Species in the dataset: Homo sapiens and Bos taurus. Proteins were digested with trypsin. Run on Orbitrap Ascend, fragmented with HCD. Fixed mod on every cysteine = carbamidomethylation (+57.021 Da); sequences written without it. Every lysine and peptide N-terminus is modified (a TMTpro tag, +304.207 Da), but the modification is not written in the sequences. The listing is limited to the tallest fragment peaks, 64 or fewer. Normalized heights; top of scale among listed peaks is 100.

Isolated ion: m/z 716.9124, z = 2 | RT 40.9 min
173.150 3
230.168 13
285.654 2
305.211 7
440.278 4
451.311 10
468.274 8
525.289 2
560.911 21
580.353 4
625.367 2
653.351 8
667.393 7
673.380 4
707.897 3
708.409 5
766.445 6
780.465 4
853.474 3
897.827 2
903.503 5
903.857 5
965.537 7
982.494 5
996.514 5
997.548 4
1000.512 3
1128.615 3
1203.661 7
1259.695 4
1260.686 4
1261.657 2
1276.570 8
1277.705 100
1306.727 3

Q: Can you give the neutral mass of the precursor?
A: 1431.810 Da = 2 × (m/z − 1.00728).

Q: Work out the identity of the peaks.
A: 451.311 = y1 +K, 580.353 = y2 +E, 667.393 = y3 +S, 780.465 = y4 +L, 965.537 = y6 +GQ, 468.274 = b1 +Y, 525.289 = b2 +G, 653.351 = b3 +Q, 766.445 = b4 +L, 853.474 = b5 +S, 982.494 = b6 +E, 440.278 = a1, 625.367 = a3, 707.897 = precursor-H2O^2+, 708.409 = precursor-NH3^2+, 305.211 = cleaved tag

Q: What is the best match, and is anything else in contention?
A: {"YGQLSEK": 0.99}

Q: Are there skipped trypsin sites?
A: Zero.

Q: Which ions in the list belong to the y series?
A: y1, y2, y3, y4 and y6.

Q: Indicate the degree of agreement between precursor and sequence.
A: A theoretical m/z of 716.9182 puts the error at -8.1 ppm.